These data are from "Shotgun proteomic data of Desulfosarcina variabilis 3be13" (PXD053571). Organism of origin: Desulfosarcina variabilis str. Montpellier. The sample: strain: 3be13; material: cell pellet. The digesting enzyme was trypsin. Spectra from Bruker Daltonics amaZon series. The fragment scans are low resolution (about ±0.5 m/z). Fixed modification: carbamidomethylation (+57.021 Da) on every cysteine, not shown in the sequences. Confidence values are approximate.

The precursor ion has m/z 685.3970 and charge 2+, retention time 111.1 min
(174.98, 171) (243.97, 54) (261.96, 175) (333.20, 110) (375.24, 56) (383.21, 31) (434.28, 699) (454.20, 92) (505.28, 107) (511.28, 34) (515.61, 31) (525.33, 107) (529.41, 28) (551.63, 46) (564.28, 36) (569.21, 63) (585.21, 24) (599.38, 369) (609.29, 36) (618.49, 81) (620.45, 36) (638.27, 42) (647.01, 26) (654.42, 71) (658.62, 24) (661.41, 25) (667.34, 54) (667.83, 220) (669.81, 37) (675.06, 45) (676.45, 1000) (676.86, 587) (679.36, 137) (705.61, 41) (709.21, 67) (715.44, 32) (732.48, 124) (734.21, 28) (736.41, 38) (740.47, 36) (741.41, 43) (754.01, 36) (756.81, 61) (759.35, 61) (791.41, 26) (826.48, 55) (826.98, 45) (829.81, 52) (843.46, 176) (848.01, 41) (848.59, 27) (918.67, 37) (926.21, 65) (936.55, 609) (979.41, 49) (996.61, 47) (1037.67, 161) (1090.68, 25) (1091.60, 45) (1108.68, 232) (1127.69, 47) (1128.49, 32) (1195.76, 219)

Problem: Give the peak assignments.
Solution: 174.98: y1+ | 333.20: y3+ | 434.28: y4+ | 454.20: b5+ | 505.28: y5+ | 525.33: b6+ | 599.38: y12++ | 618.49: y6+ | 620.45: b7-H2O+ | 638.27: b7+ | 676.45: prec-H2O++ | 715.44: y7-NH3+ | 732.48: y7+ | 848.59: b9-NH3+ | 918.67: b10-H2O+ | 936.55: b10+ | 1037.67: b11+ | 1090.68: b12-H2O+ | 1091.60: b12-NH3+ | 1108.68: b12+ | 1195.76: b13+

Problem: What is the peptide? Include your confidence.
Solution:
1. ATPALALNIATASR, probability 99%

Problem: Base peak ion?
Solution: mz=676.45; ion=prec-H2O++; description=the whole peptide after loss of water

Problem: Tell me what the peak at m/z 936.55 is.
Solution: The peak at m/z 936.55 is b10+: the first 10 residues (ATPALALNIA), charge 1+.

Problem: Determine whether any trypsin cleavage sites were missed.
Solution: No site was missed.

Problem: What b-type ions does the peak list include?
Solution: b5, b6, b7, b10, b11, b12 and b13.